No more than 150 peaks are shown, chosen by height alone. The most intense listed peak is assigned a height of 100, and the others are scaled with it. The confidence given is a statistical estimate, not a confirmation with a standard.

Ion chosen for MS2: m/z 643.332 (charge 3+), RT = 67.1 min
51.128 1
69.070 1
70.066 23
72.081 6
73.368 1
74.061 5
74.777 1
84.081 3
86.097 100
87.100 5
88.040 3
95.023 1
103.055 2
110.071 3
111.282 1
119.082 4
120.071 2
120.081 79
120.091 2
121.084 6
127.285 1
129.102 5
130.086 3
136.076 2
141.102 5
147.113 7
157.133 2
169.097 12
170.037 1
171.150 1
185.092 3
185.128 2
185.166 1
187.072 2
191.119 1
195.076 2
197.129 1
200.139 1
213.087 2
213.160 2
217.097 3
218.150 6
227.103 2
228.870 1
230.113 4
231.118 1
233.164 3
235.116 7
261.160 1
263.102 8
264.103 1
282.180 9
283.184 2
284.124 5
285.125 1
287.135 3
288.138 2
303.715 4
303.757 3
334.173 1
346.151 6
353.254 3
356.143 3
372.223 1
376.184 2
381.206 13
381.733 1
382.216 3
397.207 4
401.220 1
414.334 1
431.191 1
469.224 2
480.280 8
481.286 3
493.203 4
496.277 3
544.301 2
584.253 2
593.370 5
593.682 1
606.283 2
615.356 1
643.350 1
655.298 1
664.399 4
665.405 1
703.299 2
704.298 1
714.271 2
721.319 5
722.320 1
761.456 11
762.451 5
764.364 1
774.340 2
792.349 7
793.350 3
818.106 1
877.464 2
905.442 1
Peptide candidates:
* HPEEIDALFDPAIVYAK (0.99)
Modified residues: none | Elemental formula: C90H134N20O27 | Calculated mass: 1926.9727 Da | Cleavages seen: 13 of 16 | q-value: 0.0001 | Order not fixed by the main ion series: H1-P2, F9-D10
Fragment assignments: 86.10 -> Imm-L/I | 120.08 -> Imm-F | 70.07 -> Imm-P | 381.21 -> y_3 | 169.10 -> int. PA | 761.46 -> y_7 | 282.18 -> int. PAI | 480.28 -> y_4 | 263.10 -> int. FD | 147.11 -> y_1 | 235.12 -> b_2 | 792.35 -> b_7 | 72.08 -> Imm-V | 121.08 -> Imm-F M+1 | 218.15 -> y_2 | 346.15 -> b_3-H2O | 593.37 -> y_5 | 74.06 -> y_1(2+) | 129.10 -> y_1-H2O | 87.10 -> Imm-L/I M+1 | 284.12 -> int. DPA | 141.10 -> int. PA-CO | 721.32 -> b_6 | 397.21 -> int. DPAI | 664.40 -> y_6 | 493.20 -> b_4 | 793.35 -> b_7 M+1 | 130.09 -> y_1-NH3 | 110.07 -> Imm-H | 84.08 -> Imm-K-NH3 | 233.16 -> int. LF-CO | 356.14 -> int. PEE | 88.04 -> Imm-D | 481.29 -> y_4 M+1 | 185.09 -> int. DP-CO | 157.13 -> int. AL-CO | 703.30 -> b_6-H2O | 606.28 -> b_5 | 136.08 -> Imm-Y | 283.18 -> int. PAI M+1 | 185.13 -> int. AL | 774.34 -> b_7-H2O | 227.10 -> int. PE | 213.16 -> int. IV | 213.09 -> int. DP | 187.07 -> int. DA | 376.18 -> int. LFD | 584.25 -> int. PEEID | 665.41 -> y_6 M+1 | 704.30 -> b_6-H2O M+1 | 261.16 -> int. LF | 264.10 -> int. FD M+1 | 431.19 -> int. FDPA | 722.32 -> b_6 M+1 | 334.17 -> int. VYA | 905.44 -> b_8 | 185.17 -> int. IV-CO | 200.14 -> y_2-H2O | 285.13 -> int. DPA M+1

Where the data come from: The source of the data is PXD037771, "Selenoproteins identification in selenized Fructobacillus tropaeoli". The biological material was derived from Fructobacillus tropaeoli. The sample: strain: CRL 2034; material: cell-free extract; medium: MRSf; time: 24 h growth; extract: size-exclusion chromatography selenium peak fraction, trypsin digest. Cleaved with trypsin. The measurements used Q Exactive HF as the mass spectrometer and HCD for fragmentation.